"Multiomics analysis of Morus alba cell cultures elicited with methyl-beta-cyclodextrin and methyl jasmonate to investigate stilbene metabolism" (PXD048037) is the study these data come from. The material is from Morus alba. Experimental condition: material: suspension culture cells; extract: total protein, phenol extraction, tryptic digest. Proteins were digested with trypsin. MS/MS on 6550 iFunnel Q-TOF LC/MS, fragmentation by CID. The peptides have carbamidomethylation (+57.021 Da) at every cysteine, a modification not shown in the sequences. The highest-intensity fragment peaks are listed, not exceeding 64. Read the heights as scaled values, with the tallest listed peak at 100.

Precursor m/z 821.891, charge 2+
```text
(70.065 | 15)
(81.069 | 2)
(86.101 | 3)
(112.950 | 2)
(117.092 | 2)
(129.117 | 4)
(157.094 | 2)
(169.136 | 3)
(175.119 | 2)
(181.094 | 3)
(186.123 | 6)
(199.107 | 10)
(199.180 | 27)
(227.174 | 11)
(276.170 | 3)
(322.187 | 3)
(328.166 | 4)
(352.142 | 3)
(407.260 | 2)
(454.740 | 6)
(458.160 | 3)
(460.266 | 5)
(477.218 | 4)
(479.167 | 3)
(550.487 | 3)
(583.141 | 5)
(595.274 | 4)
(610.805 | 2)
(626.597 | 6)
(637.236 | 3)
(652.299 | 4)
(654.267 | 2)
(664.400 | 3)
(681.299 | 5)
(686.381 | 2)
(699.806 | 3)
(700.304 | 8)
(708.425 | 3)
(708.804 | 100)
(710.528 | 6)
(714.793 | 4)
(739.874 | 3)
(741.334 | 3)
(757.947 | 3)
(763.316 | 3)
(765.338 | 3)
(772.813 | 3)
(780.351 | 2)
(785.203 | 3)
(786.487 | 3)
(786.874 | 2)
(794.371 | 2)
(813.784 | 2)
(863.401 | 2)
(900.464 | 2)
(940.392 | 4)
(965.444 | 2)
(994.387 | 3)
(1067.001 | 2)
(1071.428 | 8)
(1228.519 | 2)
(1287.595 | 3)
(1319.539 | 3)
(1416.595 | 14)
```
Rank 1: IIPTFMCQGGDFTR
Posterior probability: 0.99
Could also be: nothing close
Modifications: only the fixed ones; Calculated mass: 1641.7643 Da; Backbone bonds with an ion: 10 of 13; Protein: Peptidyl-prolyl cis-trans isomerase (L484_024532, W9RQR8); Protein positions: 64-77; Measured neutral mass: 1641.767 Da; Order taken from the database: T4-F5, G10-F12
Peak annotations: 70.065 imm(P), 175.119 y1, 181.094 int. PT-H2O, 199.107 int. PT, 199.180 a2, 227.174 b2, 276.170 y2, 407.260 b4-H2O, 595.274 y5, 652.299 y6, 699.806 y12-H2O 2+, 700.304 y12-NH3 2+, 708.804 y12 2+, 763.316 y7-NH3, 765.338 y13 2+, 780.351 y7, 863.401 b7, 940.392 y8, 1071.428 y9, 1319.539 y11, 1416.595 y12